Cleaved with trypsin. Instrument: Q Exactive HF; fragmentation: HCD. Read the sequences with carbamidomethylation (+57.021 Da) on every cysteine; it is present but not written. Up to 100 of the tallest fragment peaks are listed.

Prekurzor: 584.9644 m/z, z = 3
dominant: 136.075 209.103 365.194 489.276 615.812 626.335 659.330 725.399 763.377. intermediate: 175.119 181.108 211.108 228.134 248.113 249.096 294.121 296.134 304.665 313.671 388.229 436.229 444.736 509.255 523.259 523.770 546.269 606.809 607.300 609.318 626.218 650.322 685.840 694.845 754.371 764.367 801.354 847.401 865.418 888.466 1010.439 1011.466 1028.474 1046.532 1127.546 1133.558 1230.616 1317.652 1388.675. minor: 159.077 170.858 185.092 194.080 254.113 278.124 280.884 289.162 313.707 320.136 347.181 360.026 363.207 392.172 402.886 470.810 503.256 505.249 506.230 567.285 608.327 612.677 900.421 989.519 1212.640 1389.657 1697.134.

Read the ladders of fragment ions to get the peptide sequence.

The neutral mass calculated from the precursor m/z 584.9644 and charge 3+ is 1751.871 Da.

The y ladder begins at 19.018 (water plus a proton) and is read from the C-terminus:
y1 175.119: +156.101 = R
y2 289.162: +114.043 = N
y3 388.229: +99.067 = V
y4 489.276: +101.047 = T
y5 626.335: +137.059 = H
y6 725.399: +99.064 = V
y7 888.466: +163.067 = Y
y8 989.519: +101.053 = T
y9 1046.532: +57.013 = G
y10 1133.558: +87.026 = S
y11 1230.616: +97.058 = P
y12 1317.652: +87.036 = S
y13 1388.675: +71.023 = A
Spacing between the final y ion and MH+: 364.20 = a gap, not read here

Take a proton (1.007) as the start and read the b series from the N-terminus:
b2 228.134: +227.127 = a gap that fits A + R, or L/I + N, or Q + V (order open)
b3 365.194: +137.060 = H
b4 436.229: +71.035 = A
b5 523.259: +87.030 = S
b? 764.367: +241.108 = a gap, not read here
b? 865.418: +101.051 = T
b? 1028.474: +163.056 = Y
b? 1127.546: +99.072 = V

Together the steps give <gap 227.127>HASPSGTYVHTVNR, with each open stretch written as its mass.

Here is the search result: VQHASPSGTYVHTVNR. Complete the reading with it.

227.127 = VQ (calculated 227.127)
Peptide mass: 1751.870 Da (calculated).

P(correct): 99%
Annotated peaks: Y immonium = 136.08; int AS = 159.08; y1 = 175.12; int HA-CO = 181.11; int SP = 185.09; int HA = 209.10; b2-NH3 = 211.11; b2 = 228.13; int HAS-H2O = 278.12; y2 = 289.16; int HAS = 296.13; y5-H2O^2 = 304.67; y5^2 = 313.67; b3-H2O = 347.18; y6^2 = 363.21; b3 = 365.19; y3 = 388.23; b4 = 436.23; y7^2 = 444.74; y4 = 489.28; b5-H2O = 505.25; b5-NH3 = 506.23; y14^3 = 509.26; b5 = 523.26; y9^2 = 523.77; y10^2 = 567.29; y11-H2O^2 = 606.81; y11-NH3^2 = 607.30; y5-H2O = 608.33; y11^2 = 615.81; y5 = 626.34; y12-H2O^2 = 650.32; y12^2 = 659.33; y13-H2O^2 = 685.84; y13^2 = 694.85; y6 = 725.40; y14-H2O^2 = 754.37; y14^2 = 763.38; b8 = 764.37; b9-H2O = 847.40; b9 = 865.42; y7 = 888.47; y8 = 989.52; b10 = 1028.47; y9 = 1046.53; b11 = 1127.55; y10 = 1133.56; y11 = 1230.62; y12 = 1317.65; y13 = 1388.68